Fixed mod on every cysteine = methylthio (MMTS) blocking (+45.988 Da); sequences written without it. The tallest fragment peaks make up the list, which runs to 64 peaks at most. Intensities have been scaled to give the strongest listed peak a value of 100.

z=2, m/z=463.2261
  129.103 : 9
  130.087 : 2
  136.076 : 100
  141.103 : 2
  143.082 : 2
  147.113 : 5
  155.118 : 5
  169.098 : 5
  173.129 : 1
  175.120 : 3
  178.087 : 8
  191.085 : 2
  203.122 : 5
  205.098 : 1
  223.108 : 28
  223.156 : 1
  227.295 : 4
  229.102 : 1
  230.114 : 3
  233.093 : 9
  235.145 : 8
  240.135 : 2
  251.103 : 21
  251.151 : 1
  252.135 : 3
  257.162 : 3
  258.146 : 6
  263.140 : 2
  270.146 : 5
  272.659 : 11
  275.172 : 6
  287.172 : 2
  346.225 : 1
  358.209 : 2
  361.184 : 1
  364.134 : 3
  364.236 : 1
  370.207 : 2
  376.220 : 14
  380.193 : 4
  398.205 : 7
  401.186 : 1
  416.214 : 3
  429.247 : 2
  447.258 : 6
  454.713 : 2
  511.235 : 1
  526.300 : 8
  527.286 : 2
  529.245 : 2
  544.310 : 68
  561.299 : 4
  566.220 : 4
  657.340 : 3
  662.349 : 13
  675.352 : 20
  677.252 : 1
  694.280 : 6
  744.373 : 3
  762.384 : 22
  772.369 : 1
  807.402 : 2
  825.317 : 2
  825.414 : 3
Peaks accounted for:
mz,ion
147.11,y1
275.17,y2
376.22,y3
447.26,y4
544.31,y5
272.66,y5 2+
675.35,y6
762.38,y7
251.10,b2
129.10,y1-H2O
130.09,y1-NH3
257.16,y2-H2O
258.15,y2-NH3
358.21,y3-H2O
429.25,y4-H2O
526.30,y5-H2O
527.29,y5-NH3
657.34,y6-H2O
744.37,y7-H2O
233.09,b2-H2O
364.13,b3-H2O
223.11,a2
454.71,prec-NH3 2+
141.10,internal PA-CO
169.10,internal PA
229.10,internal MP
230.11,internal TQ
252.14,internal PAT-H2O
270.15,internal PAT
398.21,internal PATQ
401.19,internal MPAT
136.08,immonium Y
Peptide candidates:
1. YSMPATQK [99%]
Modified residues: none | Formula: C40H64N10O13S | Monoisotopic mass: 924.4375 Da | Mass error: +0.2 ppm | Bonds covered: 7 of 7 | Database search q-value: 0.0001 | Measured neutral mass: 924.438 Da | Stretches of unproven order: none

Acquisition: The sample material stems from Arabidopsis thaliana. Sample details: strain: Col-0; material: seedlings, 7-day-old; extract: streptavidin pull-down of biotinylated proteins, on-bead trypsin digest. The digestion used trypsin. Fragmentation was carried out by HCD, with Orbitrap Exploris 480 as the instrument.